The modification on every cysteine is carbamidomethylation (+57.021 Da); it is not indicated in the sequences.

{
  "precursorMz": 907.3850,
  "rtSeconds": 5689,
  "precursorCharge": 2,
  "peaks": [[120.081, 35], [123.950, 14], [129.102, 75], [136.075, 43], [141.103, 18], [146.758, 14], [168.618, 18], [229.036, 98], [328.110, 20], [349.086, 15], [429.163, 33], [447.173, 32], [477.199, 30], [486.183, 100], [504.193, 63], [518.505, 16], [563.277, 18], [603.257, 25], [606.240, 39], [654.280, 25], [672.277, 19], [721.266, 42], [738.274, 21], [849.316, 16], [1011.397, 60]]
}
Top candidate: [+42.0106]-STDTGVSLPSYEEDQGS
Estimated confidence: 0.90
Could also be: none in contention
Formula: C74H112N18O35; Theoretical neutral mass: 1812.7537 Da; Precursor error: +0.9 ppm; Intensity explained: 57%; Cleavages seen: 4 of 16; From protein: HIG1 domain family member 1A, mitochondrial (HIGD1A, Q9Y241); Location: 2-18; Protein's organism: Homo sapiens; Measured neutral mass: 1812.755 Da; Order not shown by the fragments: S1-T4, S7-L8, P9-S17
Ion assignments:
y9: 1011.397
b4: 447.173
b5: 504.193
b6: 603.257
b3-H2O: 328.110
b4-H2O: 429.163
b5-H2O: 486.183
b7-H2O: 672.277
internal-PSYE: 477.199
internal-PSYEE: 606.240
internal-PSYEED: 721.266
immonium Y: 136.075

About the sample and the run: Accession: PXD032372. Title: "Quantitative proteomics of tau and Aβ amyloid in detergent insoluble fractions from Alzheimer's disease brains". The analysed material came from Homo sapiens. Recorded for this sample: material: frontal cortex; clinical group: Alzheimer's disease. Proteins were digested with Lys-N. The measurements used Orbitrap Eclipse as the mass spectrometer and HCD for fragmentation.